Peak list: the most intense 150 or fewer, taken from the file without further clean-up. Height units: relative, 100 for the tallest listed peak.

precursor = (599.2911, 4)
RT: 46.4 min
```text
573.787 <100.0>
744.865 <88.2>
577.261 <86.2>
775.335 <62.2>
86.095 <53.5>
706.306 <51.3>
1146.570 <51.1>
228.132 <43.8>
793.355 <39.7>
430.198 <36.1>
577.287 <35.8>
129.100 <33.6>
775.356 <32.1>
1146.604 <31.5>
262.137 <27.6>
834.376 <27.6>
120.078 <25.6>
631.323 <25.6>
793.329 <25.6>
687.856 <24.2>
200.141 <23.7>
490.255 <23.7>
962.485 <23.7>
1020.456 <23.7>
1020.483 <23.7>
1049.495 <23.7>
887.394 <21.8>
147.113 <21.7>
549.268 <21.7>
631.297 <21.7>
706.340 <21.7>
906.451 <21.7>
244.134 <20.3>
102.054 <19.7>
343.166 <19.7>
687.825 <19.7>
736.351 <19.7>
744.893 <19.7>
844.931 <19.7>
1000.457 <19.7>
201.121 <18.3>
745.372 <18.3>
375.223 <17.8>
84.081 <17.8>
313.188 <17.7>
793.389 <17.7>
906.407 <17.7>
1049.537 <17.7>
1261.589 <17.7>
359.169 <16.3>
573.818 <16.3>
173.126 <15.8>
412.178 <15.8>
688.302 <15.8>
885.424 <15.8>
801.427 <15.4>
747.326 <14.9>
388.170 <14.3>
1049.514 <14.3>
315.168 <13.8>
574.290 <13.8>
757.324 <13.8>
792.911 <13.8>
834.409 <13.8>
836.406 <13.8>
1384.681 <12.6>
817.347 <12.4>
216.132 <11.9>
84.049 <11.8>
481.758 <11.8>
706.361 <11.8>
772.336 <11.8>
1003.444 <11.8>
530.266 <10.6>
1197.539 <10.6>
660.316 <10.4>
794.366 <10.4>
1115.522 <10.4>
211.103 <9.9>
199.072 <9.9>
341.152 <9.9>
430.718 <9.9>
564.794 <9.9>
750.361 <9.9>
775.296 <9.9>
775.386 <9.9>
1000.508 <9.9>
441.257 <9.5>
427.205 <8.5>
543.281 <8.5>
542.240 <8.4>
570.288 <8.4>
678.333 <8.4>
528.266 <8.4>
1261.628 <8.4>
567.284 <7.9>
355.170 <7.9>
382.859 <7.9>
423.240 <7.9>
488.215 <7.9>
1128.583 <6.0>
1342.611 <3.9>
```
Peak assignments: 147.113 -> y1, 262.137 -> y2, 375.223 -> y3, 490.255 -> y4, 577.287 -> y5, 706.340 -> y6, 834.376 -> y7, 962.485 -> y8, 1049.514 -> y9, 1146.570 -> y10, 573.787 -> y10^2+, 382.859 -> y10^3+, 1261.589 -> y11, 631.297 -> y11^2+, 687.856 -> y12^2+, 744.865 -> y13^2+, 844.931 -> y15^2+, 244.134 -> b2, 430.198 -> b4, 577.261 -> b5, 706.306 -> b6, 793.329 -> b7, 906.407 -> b8, 1020.456 -> b9, 567.284 -> b10^2+, 817.347 -> y7-NH3, 736.351 -> y13-NH3^2+, 341.152 -> b3-H2O, 412.178 -> b4-H2O, 688.302 -> b6-H2O, 775.335 -> b7-H2O, 388.170 -> b7-H2O^2+, 1003.444 -> b9-NH3, 1115.522 -> b10-H2O, 836.406 -> b15-NH3^2+, 216.132 -> a2, 549.268 -> a5, 313.188 -> internal PSK, 315.168 -> internal SLN, 570.288 -> internal PSKQE, 84.081 -> imm. K-NH3, 86.095 -> imm. L/I, 102.054 -> imm. E, 120.078 -> imm. F, 574.290 -> y10^2+ 13C, 745.372 -> y13^2+ 13C
First choice: KDDAFESLNLDPSKQESDLDK
Match probability: 0.99
Chemical formula: C101H160N26O41 | Calculated monoisotopic mass: 2393.1234 Da | Precursor mass error: +4.9 ppm | Cleavages seen: 18 of 20 | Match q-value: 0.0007 | Protein match: SPOR domain-containing protein (F7218_00255, A0A7K1NY59) | Position in protein: 72-92 | Organism: Helicobacter pylori | Residues the ladder does not order: K1-D2, D3-A4

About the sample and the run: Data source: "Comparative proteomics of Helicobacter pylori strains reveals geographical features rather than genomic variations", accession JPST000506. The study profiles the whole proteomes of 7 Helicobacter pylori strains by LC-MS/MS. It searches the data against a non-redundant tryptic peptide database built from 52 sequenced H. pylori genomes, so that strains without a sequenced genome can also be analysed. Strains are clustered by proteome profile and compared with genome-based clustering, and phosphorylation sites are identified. Recorded for this sample: organism: Helicobacter pylori. Cleaved with trypsin.